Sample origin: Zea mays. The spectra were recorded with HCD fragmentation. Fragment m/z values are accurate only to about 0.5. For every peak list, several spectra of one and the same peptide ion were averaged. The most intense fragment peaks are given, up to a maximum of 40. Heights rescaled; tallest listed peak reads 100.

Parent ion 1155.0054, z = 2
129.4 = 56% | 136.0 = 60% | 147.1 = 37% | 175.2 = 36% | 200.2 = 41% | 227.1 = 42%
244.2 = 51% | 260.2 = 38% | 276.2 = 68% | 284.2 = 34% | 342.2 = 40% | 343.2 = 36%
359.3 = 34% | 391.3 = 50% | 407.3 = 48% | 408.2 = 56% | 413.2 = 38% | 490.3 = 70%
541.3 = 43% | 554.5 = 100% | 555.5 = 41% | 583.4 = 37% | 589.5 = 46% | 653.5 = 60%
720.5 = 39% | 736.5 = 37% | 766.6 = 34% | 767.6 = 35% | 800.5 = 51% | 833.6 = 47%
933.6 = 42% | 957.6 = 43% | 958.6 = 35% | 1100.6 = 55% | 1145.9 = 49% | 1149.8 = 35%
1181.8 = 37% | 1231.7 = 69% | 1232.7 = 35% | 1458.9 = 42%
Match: FQDQGC[Carbamidomethyl]DGGLMDNAFVFM[Oxidation]IK (confident)
Modifications: carbamidomethylation on C6 and oxidation on M18; Calculated monoisotopic mass: 2307.9963 Da; Bonds covered: 12 of 19; Order not fixed by the main ion series: F1-Q2, Q4-C6, G8-L10, D12-A14
Annotated peaks: y1 147.1, y2 260.2, b2 276.2, b3 391.3, y3 407.3, y4 554.5, y4 iso1 555.5, y5 653.5, b6 736.5, y6 800.5, y9 1100.6, parent-H2O++ 1145.9, y10 1231.7, y10 iso1 1232.7, y13 1458.9